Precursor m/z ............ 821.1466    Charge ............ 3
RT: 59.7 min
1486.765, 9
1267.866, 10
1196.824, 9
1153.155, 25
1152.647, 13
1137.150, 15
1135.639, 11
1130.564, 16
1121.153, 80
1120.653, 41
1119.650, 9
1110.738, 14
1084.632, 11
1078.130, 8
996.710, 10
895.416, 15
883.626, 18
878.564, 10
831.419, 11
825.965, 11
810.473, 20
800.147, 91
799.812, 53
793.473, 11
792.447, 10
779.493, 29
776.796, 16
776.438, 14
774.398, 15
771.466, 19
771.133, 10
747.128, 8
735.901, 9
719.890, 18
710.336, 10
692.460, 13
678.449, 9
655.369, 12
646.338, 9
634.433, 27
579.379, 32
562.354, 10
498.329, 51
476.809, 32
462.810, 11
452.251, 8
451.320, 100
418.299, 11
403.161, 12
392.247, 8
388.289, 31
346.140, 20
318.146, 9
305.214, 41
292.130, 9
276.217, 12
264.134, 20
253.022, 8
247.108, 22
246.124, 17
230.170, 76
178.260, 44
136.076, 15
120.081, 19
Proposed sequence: [TMTpro]-M[Oxidation]EEQGLADASLLK[TMTpro]K[TMTpro]
Estimated confidence: 99%
Mods: a TMTpro tag on the N-terminus, oxidation on M1, a TMTpro tag on K13 and a TMTpro tag on K14 | Calculated mass: 2460.4079 Da | From protein: Ataxin-10 (Atxn10, P28658) | Protein positions: 439-452 | Observed mass: 2460.418 Da | Order taken from the database: Q4-G5, L6-D8, S10-L11
Fragment assignments:
* 451.32 = y1 +K[TMTpro]
* 883.63 = y2 +K[TMTpro]
* 996.71 = y3 +L
* 1196.82 = y5 +SL
* 1267.87 = y6 +A
* 634.43 = y6^2
* 452.25 = b1 +[TMTpro]-M[Oxidation]
* 710.34 = b3 +EE
* 895.42 = b5 +QG
* 646.34 = b3-CH4SO
* 774.40 = b4-CH4SO
* 831.42 = b5-CH4SO
* 1130.56 = b8-CH4SO
* 799.81 = p-CH4SO^3
* 305.21 = cleaved tag
* 800.15 = p-CH4SO^3 13C

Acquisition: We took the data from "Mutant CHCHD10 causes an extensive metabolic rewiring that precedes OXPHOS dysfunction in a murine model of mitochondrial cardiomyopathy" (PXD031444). Source organism: Mus musculus. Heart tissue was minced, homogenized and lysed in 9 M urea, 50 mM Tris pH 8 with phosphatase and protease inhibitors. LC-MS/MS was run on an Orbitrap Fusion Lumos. The digesting enzyme was trypsin. Note that the data were acquired on Orbitrap Fusion Lumos with HCD fragmentation.